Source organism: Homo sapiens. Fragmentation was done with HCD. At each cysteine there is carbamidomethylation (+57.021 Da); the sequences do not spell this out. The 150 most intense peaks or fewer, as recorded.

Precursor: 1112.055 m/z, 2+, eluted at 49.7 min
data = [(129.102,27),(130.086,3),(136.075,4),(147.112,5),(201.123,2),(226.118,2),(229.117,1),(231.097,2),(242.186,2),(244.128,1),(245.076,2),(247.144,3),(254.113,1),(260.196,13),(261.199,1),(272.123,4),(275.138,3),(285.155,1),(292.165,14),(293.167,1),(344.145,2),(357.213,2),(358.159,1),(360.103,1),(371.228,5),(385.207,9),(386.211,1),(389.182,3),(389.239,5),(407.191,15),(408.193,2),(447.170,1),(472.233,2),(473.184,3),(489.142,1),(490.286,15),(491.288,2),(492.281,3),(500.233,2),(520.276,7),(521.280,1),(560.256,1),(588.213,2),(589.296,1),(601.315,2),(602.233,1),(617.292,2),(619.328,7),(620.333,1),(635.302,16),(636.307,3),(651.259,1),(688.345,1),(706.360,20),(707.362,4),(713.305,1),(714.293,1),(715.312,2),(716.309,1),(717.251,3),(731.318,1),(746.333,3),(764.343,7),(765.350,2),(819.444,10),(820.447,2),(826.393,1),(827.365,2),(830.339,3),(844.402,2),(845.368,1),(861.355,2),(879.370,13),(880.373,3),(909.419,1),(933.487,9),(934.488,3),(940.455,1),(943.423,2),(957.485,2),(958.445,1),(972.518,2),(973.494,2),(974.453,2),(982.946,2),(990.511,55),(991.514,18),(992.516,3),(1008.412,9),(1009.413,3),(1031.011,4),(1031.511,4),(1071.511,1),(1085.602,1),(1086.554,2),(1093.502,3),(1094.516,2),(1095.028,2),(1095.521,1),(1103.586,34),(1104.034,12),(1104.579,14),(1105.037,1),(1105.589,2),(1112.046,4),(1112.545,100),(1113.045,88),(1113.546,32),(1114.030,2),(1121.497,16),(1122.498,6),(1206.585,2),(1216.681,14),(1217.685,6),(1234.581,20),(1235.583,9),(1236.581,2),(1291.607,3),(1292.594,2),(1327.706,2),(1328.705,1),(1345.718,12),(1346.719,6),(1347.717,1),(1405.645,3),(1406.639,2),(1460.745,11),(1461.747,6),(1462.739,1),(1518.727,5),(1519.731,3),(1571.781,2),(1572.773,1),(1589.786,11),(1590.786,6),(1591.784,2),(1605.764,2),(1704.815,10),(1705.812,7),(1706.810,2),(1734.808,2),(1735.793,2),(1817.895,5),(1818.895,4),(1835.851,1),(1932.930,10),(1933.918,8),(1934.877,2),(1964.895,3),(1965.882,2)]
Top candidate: QDRHGEAGILNPIMEREEK at M+1 [60%]; else none of these [40%]
Neutral mass: 2222.095 Da (M+1 peak)
Ion assignments: 129.102 (y1-H2O); 706.360 (y12-NH3²⁺); 1817.895 (b16); 147.112 (y1); 1818.895 (b16 iso1); 130.086 (y1-NH3)